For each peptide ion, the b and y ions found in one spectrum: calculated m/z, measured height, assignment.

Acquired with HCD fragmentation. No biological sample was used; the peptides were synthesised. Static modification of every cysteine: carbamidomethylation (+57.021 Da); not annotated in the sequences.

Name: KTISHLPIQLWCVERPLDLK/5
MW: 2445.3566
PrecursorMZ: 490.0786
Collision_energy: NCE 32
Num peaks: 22
147.113 41 y1
260.197 100 y2
340.206 4 b9^3
340.708 13 b6^2
375.224 6 y3
389.235 38 b7^2
435.756 10 y7^2
439.232 10 y10^3
445.777 46 b8^2
485.290 26 y8^2
509.806 58 b9^2
565.305 95 y9^2
566.348 25 b10^2
567.325 30 b5
658.345 28 y10^2
680.409 44 b6
714.887 19 y11^2
741.462 15 y6
890.546 12 b8
969.573 11 y8
1018.604 7 b9
1129.603 10 y9

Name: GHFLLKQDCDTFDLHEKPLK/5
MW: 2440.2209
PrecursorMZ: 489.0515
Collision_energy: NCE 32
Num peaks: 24
147.113 52 y1
195.088 100 b2
251.154 30 y6^3
260.197 13 y2
288.848 5 y7^3
342.156 85 b3
357.250 46 y3
376.227 57 y6^2
412.742 5 b7^2
432.769 35 y7^2
455.240 64 b4
470.256 35 b8^2
485.345 17 y4
490.282 85 y8^2
550.271 13 b9^2
563.816 90 y9^2
568.324 45 b5
607.785 27 b10^2
614.387 26 y5
625.309 6 y15^3
658.309 5 b11^2
671.854 9 y11^2
751.446 29 y6
873.412 6 y14^2

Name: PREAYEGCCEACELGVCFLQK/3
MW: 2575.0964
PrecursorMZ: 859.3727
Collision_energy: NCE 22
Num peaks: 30
147.113 14 y1
275.171 10 y2
388.255 12 y3
482.768 11 y8^2
535.324 10 y4
562.218 4 b9^2
617.304 7 b5
626.740 25 b10^2
627.305 9 y10^2
662.258 35 b11^2
695.354 29 y5
742.274 21 b12^2
746.347 13 b6
794.423 14 y6
806.795 81 b13^2
851.444 100 y7
863.337 78 b14^2
891.848 19 b15^2
941.382 28 b16^2
964.528 32 y8
1021.397 10 b17^2
1093.571 23 y9
1094.931 6 b18^2
1151.473 12 b19^2
1215.503 10 b20^2
1252.472 6 b10
1253.602 21 y10
1323.509 9 b11
1324.639 9 y11
1453.681 5 y12

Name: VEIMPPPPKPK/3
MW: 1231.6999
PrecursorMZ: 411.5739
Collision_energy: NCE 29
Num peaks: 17
147.113 32 y1
229.118 43 b2
244.166 35 y2
283.687 13 y5^2
332.213 31 y6^2
342.202 32 b3
372.261 2 y3
380.739 100 y7^2
446.260 3 y8^2
469.313 34 y4
473.243 23 b4
566.366 88 y5
570.296 15 b5
663.419 45 y6
667.348 5 b6
760.472 43 y7
891.512 2 y8